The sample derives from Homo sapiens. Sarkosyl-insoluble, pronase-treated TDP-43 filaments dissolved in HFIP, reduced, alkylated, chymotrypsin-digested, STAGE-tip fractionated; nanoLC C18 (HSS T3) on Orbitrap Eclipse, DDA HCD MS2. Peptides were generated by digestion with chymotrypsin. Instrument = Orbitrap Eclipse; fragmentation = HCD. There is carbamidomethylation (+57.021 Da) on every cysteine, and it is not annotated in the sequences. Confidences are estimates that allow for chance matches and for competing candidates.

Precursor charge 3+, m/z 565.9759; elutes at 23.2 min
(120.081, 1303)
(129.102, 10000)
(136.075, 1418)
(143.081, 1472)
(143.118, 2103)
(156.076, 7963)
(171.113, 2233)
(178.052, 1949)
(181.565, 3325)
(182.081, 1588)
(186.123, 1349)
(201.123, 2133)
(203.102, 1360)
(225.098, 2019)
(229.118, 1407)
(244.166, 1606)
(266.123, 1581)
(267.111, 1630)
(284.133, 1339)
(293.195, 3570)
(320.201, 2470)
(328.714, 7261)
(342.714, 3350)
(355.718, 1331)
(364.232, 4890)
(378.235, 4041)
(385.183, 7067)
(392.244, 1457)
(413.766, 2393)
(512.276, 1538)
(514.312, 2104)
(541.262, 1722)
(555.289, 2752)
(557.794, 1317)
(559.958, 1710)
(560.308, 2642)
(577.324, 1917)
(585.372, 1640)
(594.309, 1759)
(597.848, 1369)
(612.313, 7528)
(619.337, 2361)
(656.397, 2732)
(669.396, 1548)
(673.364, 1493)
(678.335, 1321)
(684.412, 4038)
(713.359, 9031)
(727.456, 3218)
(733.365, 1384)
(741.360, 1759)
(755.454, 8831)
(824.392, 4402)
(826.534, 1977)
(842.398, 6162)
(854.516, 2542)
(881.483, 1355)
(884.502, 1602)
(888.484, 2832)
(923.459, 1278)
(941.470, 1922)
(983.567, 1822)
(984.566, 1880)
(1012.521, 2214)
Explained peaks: 156.076 y1 | 284.133 y2 | 385.183 y3 | 555.289 y5 | 612.313 y6 | 713.359 y7 | 842.398 y8 | 941.470 y9 | 1012.521 y10 | 514.312 b4 | 684.412 b6 | 342.714 b6++ | 755.454 b7 | 378.235 b7++ | 854.516 b8 | 983.567 b9 | 266.123 y2-H2O | 267.111 y2-NH3 | 594.309 y6-H2O | 824.392 y8-H2O | 923.459 y9-H2O | 727.456 a7 | 560.308 prec-NH3+++ | 143.081 int AA | 143.118 int VA-CO | 171.113 int VA | 201.123 int VE-CO | 229.118 int VE | 984.566 b9 isotope
Top hit: RKTQVAAVETGGITQH
Confidence in the match: high
Elemental formula: C71H122N24O24 | Matched intensity: 55% | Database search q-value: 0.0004 | Source protein: Translation initiation factor IF-2, mitochondrial (MTIF2, P46199) | Residues: 201-216 | Species: Homo sapiens | Termini: one end was not made by the enzyme